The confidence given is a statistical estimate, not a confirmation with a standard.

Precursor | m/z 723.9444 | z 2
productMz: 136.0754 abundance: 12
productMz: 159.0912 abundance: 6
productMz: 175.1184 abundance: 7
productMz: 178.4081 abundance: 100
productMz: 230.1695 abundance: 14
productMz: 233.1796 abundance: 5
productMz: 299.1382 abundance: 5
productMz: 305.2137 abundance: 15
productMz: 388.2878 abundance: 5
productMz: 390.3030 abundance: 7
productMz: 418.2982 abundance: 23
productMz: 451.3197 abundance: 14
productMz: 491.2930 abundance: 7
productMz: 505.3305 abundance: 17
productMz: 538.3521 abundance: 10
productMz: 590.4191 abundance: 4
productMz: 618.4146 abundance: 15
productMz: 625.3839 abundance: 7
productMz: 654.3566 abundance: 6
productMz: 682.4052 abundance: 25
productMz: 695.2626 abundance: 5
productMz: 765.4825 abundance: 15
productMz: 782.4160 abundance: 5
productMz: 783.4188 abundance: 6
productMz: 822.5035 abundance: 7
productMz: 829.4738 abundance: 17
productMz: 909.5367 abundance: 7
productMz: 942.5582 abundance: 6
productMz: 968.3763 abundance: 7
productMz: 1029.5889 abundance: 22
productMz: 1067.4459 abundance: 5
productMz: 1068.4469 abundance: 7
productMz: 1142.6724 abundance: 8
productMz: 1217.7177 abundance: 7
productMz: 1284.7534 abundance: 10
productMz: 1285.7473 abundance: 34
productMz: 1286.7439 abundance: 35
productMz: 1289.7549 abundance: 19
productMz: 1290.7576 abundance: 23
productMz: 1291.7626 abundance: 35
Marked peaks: 451.3197 is y1 | 538.3521 is y2 | 625.3839 is y3 | 682.4052 is y4 | 829.4738 is y5 | 942.5582 is y6 | 1029.5889 is y7 | 418.2982 is b1 | 505.3305 is b2 | 618.4146 is b3 | 765.4825 is b4 | 822.5035 is b5 | 909.5367 is b6 | 390.3030 is a1 | 590.4191 is a3 | 305.2137 is cleaved tag
Candidate: [TMTpro]-LSLFGSSK[TMTpro]
Est. probability: 0.99
Mods: a TMTpro tag on the N-terminus and a TMTpro tag on K8; Molecular formula: C54[13C]14H113N11[15N]4O18; Monoisotopic mass: 1445.8739 Da; Share of listed intensity explained: 36%; Cleavages seen: 7 of 7; Organism: Homo sapiens; Precursor neutral mass: 1445.874 Da; Order not shown by the fragments: none

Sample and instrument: Sample: Homo sapiens. The protease here was trypsin. The mass spectrometer used was Orbitrap Fusion Lumos, with HCD as the fragmentation method.